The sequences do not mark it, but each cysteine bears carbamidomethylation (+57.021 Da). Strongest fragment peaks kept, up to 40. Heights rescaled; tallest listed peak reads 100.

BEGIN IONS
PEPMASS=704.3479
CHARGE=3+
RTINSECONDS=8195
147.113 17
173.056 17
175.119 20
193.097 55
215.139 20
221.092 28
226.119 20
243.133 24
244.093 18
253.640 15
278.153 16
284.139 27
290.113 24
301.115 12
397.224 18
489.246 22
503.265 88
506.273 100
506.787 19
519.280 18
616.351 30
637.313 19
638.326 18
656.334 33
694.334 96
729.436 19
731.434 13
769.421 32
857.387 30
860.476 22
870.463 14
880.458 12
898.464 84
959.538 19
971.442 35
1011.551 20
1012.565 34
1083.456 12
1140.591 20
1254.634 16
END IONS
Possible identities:
1. EAERAVIELENYGMPFSR (high, 99%)
Error: +3.1 ppm; Explained intensity: 54%; Backbone bonds with an ion: 10 of 17; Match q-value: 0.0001; Residues the ladder does not order: E1-V6, P15-S17
Peak labels:
y1 +R 175.119
y4 +PFS 506.273
y4++ 253.640
y5 +M 637.313
y6 +G 694.334
y8 +NY 971.442
b6 656.334
b7 +I 769.421
b8 +E 898.464
b9 +L 1011.551
b10 +E 1140.591
b11 +N 1254.634
y4-NH3 489.246
y9-NH3 1083.456
b6-H2O 638.326
b8-H2O 880.458
a8 870.463
internal-IE-CO 215.139
internal-IE 243.133
internal-EN 244.093
Probably mixed in: GYSSPWILPQMK [z=2] - y1 147.113, b2 221.092, y2 278.153, y4 503.265, y5 616.351, y6 729.436, y8 1012.565

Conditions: Organisms in this study: Caenorhabditis elegans and Homo sapiens. Proteolysis was carried out with trypsin. Fragmentation was carried out by HCD, with Q Exactive HF as the instrument.